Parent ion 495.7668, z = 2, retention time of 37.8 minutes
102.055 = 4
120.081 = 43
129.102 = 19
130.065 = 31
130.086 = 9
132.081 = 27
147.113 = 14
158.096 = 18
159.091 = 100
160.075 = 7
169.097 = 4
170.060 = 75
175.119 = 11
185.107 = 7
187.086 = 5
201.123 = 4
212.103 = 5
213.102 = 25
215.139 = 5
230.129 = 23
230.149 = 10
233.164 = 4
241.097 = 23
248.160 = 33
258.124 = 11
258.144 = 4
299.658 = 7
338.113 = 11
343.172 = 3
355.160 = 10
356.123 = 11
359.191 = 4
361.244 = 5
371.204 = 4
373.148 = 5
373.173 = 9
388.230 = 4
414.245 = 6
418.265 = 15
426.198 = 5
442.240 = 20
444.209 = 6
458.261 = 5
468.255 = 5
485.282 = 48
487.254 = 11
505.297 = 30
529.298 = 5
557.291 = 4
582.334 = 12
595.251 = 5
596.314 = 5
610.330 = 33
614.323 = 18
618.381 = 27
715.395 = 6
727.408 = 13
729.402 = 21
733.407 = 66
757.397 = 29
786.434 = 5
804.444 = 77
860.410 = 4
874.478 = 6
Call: WADLSGITK
Estimated confidence: 0.99
Mods: none
Chemical formula: C45H71N11O14
Precursor mass error: +0.9 ppm
Share of listed intensity explained: 46%
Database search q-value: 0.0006
Protein: Kallistatin (SERPINA4, P29622)
Position in protein: 345-353
What each peak is:
imm. W 159.091
y8 804.444
y7 733.407
y2 248.160
y5 505.297
y6 618.381
a2 230.129
y1-H2O 129.102
y4 418.265
y1 147.113
precursor-NH3++ 487.254
b2 258.124
y2-H2O 230.149
y1-NH3 130.086
int. DLSG 373.173
y7-H2O 715.395
int. IT 215.139
b3 373.148
y3 361.244
y8-H2O 786.434
int. LSG 258.144
int. SGIT 359.191
y4-NH3++ 201.123

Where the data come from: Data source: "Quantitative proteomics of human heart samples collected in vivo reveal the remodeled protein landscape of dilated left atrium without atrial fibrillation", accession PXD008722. The biological source of the sample is Homo sapiens. Recorded for this sample: material: right atrium biopsy; clinical group: mitral valve regurgitation; fraction: 11. The sample was digested using trypsin. Acquired on Q Exactive with HCD.